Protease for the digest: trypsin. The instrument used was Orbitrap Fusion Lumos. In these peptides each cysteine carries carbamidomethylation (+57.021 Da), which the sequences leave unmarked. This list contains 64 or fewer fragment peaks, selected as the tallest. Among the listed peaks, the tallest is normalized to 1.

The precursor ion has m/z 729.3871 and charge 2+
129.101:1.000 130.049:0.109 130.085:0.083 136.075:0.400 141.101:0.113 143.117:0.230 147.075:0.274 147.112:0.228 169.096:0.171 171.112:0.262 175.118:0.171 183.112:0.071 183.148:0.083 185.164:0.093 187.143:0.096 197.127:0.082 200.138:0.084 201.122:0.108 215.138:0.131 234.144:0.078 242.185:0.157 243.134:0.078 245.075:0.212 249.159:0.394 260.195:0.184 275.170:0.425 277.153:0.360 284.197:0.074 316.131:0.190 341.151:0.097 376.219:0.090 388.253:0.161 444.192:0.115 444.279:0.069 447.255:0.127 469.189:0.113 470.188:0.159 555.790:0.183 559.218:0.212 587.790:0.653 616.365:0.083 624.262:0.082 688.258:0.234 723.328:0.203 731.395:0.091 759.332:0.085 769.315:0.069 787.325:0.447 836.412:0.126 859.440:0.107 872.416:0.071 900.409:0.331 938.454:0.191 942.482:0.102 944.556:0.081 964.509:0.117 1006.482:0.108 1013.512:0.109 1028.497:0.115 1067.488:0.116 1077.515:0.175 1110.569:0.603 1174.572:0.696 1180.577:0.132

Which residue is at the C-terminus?
Q (glutamine).

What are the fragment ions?
147.075 [y1]; 275.170 [y2]; 388.253 [y3]; 616.365 [y5]; 731.395 [y6]; 859.440 [y7]; 1006.482 [y8]; 1077.515 [y9]; 1174.572 [y10]; 587.790 [y10^2+]; 171.112 [b2]; 284.197 [b3]; 130.049 [y1-NH3]; 942.482 [y8-CH4SO]; 1110.569 [y10-CH4SO]; 555.790 [y10-CH4SO^2+]; 143.117 [a2]; 316.131 [internal PAM[+15.9949]]; 444.192 [internal PAM[+15.9949]Q]; 559.218 [internal PAM[+15.9949]QD]; 688.258 [internal PAM[+15.9949]QDE]

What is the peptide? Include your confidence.
GLIPAM[+15.9949]QDEVIKQ - 0.99